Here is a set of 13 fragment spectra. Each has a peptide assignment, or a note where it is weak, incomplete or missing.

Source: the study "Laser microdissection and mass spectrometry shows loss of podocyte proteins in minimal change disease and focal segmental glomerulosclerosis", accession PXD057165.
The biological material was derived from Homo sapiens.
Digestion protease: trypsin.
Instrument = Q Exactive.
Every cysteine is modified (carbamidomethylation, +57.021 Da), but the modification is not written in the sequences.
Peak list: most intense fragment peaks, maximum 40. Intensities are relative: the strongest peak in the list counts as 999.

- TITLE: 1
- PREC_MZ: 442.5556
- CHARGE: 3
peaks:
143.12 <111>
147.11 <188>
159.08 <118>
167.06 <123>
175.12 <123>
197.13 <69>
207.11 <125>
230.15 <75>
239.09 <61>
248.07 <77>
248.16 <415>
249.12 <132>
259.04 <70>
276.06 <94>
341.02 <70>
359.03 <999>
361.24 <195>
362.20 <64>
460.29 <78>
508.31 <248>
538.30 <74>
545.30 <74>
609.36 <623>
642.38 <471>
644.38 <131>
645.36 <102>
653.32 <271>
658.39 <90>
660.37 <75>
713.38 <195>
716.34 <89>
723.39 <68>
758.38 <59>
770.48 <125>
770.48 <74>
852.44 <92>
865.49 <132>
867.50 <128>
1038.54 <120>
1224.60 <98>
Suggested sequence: TGESVEFVCK[+14.0157]R
Match confidence: 0.40
Other candidates: -
Explained peaks: 159.08 (b2); 175.12 (y1); 362.20 (y5^2+); 723.39 (y5); 852.44 (y6); 1038.54 (y8); 1224.60 (y10)

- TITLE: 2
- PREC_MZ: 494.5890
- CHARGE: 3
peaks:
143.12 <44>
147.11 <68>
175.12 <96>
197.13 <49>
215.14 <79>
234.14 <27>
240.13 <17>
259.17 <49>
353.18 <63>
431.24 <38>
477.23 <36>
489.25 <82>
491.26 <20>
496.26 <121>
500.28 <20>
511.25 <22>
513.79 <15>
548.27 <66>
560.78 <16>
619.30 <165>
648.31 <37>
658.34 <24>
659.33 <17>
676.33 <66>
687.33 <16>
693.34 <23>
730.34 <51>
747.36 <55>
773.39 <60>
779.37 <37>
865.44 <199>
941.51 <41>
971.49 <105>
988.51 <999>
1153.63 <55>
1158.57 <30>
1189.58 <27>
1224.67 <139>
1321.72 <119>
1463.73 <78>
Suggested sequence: CPAGHK[+14.0157]LNEVSQK
Match confidence: 0.80
Other candidates: CPAGHKLNE[+14.0157]VSQK (confidence 0.10)
Too few site-determining ions to place the modification firmly.
Source protein: Fibrillin-1 (FBN1, P35555)
Explained peaks (best match): 147.11 (y1); 511.25 (b9^2+); 560.78 (b10^2+); 659.33 (b12-18^2+); 687.33 (y6-17); 1153.63 (y10); 1189.58 (b11-18); 1224.67 (y11); 1321.72 (y12)

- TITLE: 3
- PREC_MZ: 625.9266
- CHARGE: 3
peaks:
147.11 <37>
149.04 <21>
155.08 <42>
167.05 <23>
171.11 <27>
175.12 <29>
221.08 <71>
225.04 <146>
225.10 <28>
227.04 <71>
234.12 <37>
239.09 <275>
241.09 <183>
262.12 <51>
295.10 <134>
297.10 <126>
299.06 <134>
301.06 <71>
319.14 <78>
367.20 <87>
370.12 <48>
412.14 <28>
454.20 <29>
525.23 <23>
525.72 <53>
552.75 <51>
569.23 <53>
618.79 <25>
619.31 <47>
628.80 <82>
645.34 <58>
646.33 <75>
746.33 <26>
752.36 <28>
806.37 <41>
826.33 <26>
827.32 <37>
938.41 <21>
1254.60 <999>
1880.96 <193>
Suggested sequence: HSQTDQEPM[+15.9949]CPVGMN[+0.9840]K
Match confidence: 0.65
Other candidates: HSQTDQEP[+15.9949]MCPVGMN[+0.9840]K (confidence 0.15)
Too few site-determining ions to place the modification firmly.
Explained peaks (best match): 147.11 (y1); 225.10 (b2); 454.20 (b4); 525.72 (y9^2+); 569.23 (b5); 646.33 (y6); 806.37 (y7); 826.33 (b7)

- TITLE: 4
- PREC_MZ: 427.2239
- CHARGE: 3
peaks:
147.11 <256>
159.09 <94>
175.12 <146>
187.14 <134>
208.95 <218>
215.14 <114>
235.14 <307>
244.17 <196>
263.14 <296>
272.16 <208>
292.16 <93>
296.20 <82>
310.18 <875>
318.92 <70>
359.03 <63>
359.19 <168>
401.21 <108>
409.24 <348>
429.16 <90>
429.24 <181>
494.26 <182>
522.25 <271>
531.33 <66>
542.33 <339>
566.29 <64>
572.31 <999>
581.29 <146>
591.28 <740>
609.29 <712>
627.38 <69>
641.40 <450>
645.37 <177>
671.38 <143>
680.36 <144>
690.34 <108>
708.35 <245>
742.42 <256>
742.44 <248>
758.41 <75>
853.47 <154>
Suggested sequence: K[+14.0157]ESYSVYVYK
Match confidence: 0.70
Other candidates: KE[+14.0157]SYSVYVYK (confidence 0.20)
Too few site-determining ions to place the modification firmly.
Explained peaks (best match): 147.11 (y1); 235.14 (internal-VY-28); 244.17 (a2); 263.14 (internal-VY); 272.16 (b2); 292.16 (y2-18); 310.18 (y2); 359.19 (b3); 409.24 (y3); 494.26 (a4); 522.25 (b4); 572.31 (y4); 581.29 (a5); 591.28 (b5-18); 609.29 (b5); 671.38 (y5); 680.36 (a6); 690.34 (b6-18); 708.35 (b6); 758.41 (y6)

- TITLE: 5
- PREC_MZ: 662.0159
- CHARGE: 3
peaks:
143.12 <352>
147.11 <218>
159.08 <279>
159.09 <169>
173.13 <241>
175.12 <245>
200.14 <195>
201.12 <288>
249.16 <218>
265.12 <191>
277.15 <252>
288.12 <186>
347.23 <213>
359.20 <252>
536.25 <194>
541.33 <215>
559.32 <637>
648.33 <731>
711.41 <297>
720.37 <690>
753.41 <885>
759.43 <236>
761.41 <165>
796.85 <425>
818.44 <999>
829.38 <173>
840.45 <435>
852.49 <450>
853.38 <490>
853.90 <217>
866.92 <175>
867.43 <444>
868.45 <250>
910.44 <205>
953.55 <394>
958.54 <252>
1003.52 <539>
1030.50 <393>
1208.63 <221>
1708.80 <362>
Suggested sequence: VDIK[+14.0157]APDVEGQGLDWSLK
Match confidence: 0.70
Other candidates: VD[+14.0157]IKAPDVEGQGLDWSLK (confidence 0.15)
Too few site-determining ions to place the modification firmly.
Source protein: Neuroblast differentiation-associated protein AHNAK (AHNAK, Q09666)
Explained peaks (best match): 147.11 (y1); 159.09 (Imm-W); 347.23 (y3); 541.33 (b5); 648.33 (y5); 753.41 (b7); 818.44 (y7); 852.49 (b8); 1003.52 (y9)

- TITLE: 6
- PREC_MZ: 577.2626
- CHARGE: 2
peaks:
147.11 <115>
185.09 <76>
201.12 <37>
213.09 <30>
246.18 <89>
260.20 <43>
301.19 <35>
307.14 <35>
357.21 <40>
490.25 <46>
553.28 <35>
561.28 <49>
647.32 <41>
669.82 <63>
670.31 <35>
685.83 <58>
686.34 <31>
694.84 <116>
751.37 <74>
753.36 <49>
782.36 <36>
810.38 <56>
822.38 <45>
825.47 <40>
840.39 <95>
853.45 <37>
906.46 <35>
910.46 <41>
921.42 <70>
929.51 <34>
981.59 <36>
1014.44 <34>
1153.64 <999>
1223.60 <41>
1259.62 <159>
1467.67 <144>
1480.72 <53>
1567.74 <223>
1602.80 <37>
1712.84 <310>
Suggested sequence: [+26.0157]-TGESAEFVCK
Match confidence: 0.40
Other candidates: -
Explained peaks: 147.11 (y1); 185.09 (b2); 307.14 (y2); 553.28 (y4); 753.36 (y6); 822.38 (y7-18); 840.39 (y7)

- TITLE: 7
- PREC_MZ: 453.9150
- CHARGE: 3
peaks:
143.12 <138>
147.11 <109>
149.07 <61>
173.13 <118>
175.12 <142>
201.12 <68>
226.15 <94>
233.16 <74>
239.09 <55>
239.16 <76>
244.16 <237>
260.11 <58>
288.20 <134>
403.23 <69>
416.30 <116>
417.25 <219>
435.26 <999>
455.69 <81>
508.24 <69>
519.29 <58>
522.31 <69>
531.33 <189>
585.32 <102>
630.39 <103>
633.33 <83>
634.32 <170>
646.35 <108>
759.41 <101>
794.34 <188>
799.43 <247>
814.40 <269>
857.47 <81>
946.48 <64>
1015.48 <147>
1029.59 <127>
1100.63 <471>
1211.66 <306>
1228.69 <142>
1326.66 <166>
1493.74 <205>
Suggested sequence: MQASIEK[+14.0157]GGSLPK
Match confidence: 0.30
Other candidates: MQASIE[+14.0157]KGGSLPK (confidence 0.05)
Too few site-determining ions to place the modification firmly.
Explained peaks (best match): 147.11 (y1); 226.15 (y2-18); 244.16 (y2); 260.11 (b2); 1029.59 (y10); 1100.63 (y11); 1211.66 (y12-17); 1228.69 (y12)

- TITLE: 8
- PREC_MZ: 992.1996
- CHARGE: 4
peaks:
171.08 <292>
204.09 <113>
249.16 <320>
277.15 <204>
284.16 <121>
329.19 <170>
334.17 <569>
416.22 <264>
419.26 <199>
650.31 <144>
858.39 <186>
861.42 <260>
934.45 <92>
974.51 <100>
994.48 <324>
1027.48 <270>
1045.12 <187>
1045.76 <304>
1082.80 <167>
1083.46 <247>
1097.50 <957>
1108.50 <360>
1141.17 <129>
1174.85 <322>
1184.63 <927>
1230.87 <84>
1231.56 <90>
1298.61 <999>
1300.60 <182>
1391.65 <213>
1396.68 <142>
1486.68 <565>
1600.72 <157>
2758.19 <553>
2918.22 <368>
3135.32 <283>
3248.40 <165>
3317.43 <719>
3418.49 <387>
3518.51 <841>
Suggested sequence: LYGITTALSQCPQGHNYCSVNN[+0.9840]GGCTHLCLATPGSR
Match confidence: 0.50
Other candidates: LYGITTALSQCPQGHNYCSVN[+0.9840]NGGCTHLCLATPGSR (confidence 0.25); LYGITTALSQCPQGHN[+0.9840]YCSVNNGGCTHLCLATPGSR (confidence 0.10)
Too few site-determining ions to place the modification firmly.
Source protein: Nidogen-1 (NID1, P14543)
Explained peaks (best match): 249.16 (a2); 277.15 (b2); 334.17 (b3); 416.22 (y4); 858.39 (y16^2+); 861.42 (y8); 974.51 (y9); 1045.12 (y28^3+); 1082.80 (y29^3+); 1231.56 (b22-18^2+); 1486.68 (y14); 2758.19 (y25); 2918.22 (y26); 3248.40 (b29-17); 3317.43 (y30); 3418.49 (y31)

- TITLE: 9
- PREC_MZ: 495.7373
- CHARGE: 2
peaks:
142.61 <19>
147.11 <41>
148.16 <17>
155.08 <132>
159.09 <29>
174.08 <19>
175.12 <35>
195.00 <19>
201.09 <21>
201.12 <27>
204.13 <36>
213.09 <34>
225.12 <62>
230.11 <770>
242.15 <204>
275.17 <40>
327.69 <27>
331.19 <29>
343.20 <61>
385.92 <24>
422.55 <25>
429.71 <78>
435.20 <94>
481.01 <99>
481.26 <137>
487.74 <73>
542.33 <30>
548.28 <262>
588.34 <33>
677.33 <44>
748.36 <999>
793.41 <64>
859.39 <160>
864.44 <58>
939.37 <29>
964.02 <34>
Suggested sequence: QNEAICAGK
Match confidence: 0.98
Other candidates: -
Formula: C39H67N13O15S
Calculated mass: 989.4600 Da
Error: +0.0 ppm
Source protein: Coiled-coil domain-containing protein 150 (CCDC150, Q8NCX0)
Explained peaks: 147.11 (y1); 204.13 (y2); 275.17 (y3); 435.20 (y4); 548.28 (y5); 748.36 (y7)

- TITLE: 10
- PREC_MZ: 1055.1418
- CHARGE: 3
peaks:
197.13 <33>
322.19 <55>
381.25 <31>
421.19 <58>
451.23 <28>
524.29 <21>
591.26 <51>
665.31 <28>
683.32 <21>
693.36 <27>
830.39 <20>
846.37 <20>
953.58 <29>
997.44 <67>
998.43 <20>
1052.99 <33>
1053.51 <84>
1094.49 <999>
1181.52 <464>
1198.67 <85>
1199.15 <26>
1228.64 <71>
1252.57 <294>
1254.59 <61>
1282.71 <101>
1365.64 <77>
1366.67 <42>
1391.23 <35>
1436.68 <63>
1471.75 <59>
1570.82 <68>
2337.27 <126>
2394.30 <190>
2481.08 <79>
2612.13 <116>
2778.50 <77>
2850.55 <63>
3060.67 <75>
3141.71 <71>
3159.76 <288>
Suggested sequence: GFSFIMFTSAGSEGTGQALASPGSCLEEFR + a sodium ion in place of a proton (+21.982 Da) (site open)
Match confidence: 0.40
Other candidates: -
Explained peaks: 322.19 (y2); 421.19 (b4-18); 451.23 (y3); 591.26 (y10^2+); 665.31 (b6-18); 683.32 (b6); 693.36 (y5); 830.39 (b7); 997.44 (y8); 1094.49 (y9); 1181.52 (y10); 1252.57 (y11); 1365.64 (y12); 1436.68 (y13); 2481.08 (y24); 2612.13 (y25)

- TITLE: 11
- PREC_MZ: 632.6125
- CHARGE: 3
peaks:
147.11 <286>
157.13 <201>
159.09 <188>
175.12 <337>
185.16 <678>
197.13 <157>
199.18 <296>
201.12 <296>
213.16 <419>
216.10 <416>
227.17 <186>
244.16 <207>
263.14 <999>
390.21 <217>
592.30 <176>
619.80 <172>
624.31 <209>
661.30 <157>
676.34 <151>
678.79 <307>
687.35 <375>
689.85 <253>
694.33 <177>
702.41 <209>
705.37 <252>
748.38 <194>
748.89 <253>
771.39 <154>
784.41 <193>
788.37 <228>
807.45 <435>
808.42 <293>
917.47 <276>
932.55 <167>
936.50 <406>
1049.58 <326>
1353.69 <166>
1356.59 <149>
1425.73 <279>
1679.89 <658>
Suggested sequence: IHHGFLYDEEDYNPF
Match confidence: 0.80
Other candidates: -
Explained peaks: 263.14 (y2); 592.30 (b5); 678.79 (b11^2+); 705.37 (b6); 1356.59 (b11)

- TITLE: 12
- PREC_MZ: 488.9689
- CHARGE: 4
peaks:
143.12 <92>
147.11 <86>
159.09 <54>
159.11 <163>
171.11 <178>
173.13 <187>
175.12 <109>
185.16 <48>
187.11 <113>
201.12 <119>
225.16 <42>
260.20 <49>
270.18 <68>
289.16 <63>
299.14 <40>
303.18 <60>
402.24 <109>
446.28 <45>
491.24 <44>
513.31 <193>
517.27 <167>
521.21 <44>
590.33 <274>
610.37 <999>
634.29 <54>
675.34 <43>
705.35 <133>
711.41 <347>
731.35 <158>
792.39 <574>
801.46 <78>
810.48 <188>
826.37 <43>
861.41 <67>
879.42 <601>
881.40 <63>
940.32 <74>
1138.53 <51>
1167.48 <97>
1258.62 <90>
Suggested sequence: SLEEEGQELPQSADVQR, carrying a calcium ion in place of two protons (+37.947 Da) at an undetermined site
Match confidence: 0.40
Other candidates: -
Explained peaks: 173.13 (a2); 175.12 (y1); 201.12 (b2); 303.18 (y2); 402.24 (y3); 517.27 (y4); 675.34 (y6); 940.32 (b8)

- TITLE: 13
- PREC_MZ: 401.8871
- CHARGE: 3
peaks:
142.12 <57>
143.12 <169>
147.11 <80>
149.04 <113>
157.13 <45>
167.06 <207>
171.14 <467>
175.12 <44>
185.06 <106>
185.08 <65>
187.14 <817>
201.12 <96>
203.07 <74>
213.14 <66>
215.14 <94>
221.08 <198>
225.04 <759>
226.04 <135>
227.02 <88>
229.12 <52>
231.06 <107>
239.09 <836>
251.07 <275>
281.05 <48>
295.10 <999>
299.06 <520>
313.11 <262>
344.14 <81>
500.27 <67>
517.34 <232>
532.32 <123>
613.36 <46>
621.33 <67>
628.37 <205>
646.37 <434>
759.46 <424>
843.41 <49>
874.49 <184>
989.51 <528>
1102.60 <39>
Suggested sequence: TIDDLEDK[+14.0157]LK
Match confidence: 0.60
Other candidates: TIDDLED[+14.0157]KLK (confidence 0.15); TIDDLEDKLK[+14.0157] (confidence 0.10)
Too few site-determining ions to place the modification firmly.
Source protein: Isoform 2 of Tropomyosin alpha-3 chain (TPM3, P06753-2)
Explained peaks (best match): 147.11 (y1); 187.14 (a2); 215.14 (b2); 344.14 (internal-IDD); 517.34 (y4); 628.37 (y5-18); 646.37 (y5); 759.46 (y6); 874.49 (y7); 989.51 (y8); 1102.60 (y9)